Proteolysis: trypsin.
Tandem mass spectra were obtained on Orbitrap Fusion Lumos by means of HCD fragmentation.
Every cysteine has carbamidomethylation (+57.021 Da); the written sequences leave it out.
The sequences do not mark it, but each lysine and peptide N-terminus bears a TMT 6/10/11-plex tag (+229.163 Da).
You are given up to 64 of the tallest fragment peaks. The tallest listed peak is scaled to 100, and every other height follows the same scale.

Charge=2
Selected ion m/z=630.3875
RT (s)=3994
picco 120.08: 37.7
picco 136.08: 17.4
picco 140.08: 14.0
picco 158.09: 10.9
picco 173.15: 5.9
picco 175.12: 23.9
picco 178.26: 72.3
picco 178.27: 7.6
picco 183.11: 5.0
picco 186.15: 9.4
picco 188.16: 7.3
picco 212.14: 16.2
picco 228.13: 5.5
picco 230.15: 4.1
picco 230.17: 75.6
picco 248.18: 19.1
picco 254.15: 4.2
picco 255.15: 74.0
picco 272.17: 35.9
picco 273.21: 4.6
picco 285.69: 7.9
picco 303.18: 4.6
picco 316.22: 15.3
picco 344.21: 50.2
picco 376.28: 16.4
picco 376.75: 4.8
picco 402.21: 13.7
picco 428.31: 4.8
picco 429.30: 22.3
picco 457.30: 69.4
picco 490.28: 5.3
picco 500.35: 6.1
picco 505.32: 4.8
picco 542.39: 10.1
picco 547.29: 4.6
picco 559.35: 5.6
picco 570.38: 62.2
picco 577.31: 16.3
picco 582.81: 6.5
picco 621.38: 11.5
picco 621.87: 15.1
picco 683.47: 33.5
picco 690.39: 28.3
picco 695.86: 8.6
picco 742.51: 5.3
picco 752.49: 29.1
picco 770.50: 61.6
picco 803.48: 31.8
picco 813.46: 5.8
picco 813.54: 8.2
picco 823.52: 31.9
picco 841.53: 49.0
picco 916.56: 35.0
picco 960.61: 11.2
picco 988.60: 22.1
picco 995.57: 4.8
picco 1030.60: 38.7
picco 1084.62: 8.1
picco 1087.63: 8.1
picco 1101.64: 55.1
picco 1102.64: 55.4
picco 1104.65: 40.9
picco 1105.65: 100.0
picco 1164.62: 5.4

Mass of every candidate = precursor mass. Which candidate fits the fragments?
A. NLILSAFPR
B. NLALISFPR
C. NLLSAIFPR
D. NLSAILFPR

Answer: A

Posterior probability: 99%
Marked peaks: 120.08 = Imm-F; 158.09 = y1-NH3+; 175.12 = y1+; 230.17 = cleaved tag; 255.15 = y2-NH3+; 272.17 = y2+; 316.22 = a1+; 344.21 = b1+; 402.21 = y3-NH3+; 429.30 = a2+; 457.30 = b2+; 490.28 = y4+; 542.39 = a3+; 570.38 = b3+; 577.31 = y5+; 621.38 = p-H2O++; 621.87 = p-NH3++; 683.47 = b4+; 690.39 = y6+; 742.51 = a5+; 752.49 = b5-H2O+; 770.50 = b5+; 803.48 = y7+; 813.54 = a6+; 823.52 = b6-H2O+; 841.53 = b6+; 916.56 = y8+; 960.61 = a7+; 988.60 = b7+